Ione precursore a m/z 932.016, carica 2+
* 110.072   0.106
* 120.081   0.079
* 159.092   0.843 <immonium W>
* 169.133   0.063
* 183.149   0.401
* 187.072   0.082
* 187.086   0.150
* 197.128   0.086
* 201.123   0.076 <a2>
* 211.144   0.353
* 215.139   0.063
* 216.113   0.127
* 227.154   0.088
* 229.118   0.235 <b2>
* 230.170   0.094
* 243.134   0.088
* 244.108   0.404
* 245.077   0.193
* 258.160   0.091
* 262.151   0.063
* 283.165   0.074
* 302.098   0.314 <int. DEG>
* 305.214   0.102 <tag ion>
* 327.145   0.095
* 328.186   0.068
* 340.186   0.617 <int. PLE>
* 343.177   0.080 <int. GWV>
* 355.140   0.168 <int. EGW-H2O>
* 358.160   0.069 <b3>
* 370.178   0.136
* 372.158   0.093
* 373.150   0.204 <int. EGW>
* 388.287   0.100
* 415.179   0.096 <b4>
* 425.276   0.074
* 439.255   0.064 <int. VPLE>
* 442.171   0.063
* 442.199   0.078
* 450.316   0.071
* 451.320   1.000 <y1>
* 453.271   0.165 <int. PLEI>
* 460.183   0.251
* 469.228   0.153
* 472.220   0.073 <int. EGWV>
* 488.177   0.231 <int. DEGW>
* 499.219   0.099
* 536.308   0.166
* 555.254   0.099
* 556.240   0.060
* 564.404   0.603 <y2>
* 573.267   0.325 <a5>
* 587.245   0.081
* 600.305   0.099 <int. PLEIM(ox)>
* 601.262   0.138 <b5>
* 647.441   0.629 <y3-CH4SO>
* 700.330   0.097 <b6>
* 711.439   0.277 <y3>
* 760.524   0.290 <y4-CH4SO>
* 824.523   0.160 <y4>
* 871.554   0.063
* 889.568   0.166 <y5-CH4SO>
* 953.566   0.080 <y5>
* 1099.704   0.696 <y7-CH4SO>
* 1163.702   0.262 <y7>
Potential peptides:
  LDEGWVPLEIM(ox)IK(tmtpro)	99%
Modified residues: oxidation on M11 and a TMTpro tag on K13
Elemental formula: C80[13C]7H140N16[15N]2O24S
Protein: Lupus La protein (SSB, P05455)
Protein's organism: Homo sapiens
Precursor neutral mass: 1862.017 Da

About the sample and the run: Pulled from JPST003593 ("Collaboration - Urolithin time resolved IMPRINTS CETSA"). Sampled organism(s): Homo sapiens. HEK293 cells treated, heat-challenged (IMPRINTS-CETSA), soluble proteins digested, TMT16-labelled, pooled and fractionated offline; fractions analysed by LC-MS/MS on a Q Exactive. Experimental condition: strain: HEK293; material: cells; fraction: 8. The peptides result from digestion with trypsin. Instrument: Q Exactive; fragmentation: HCD.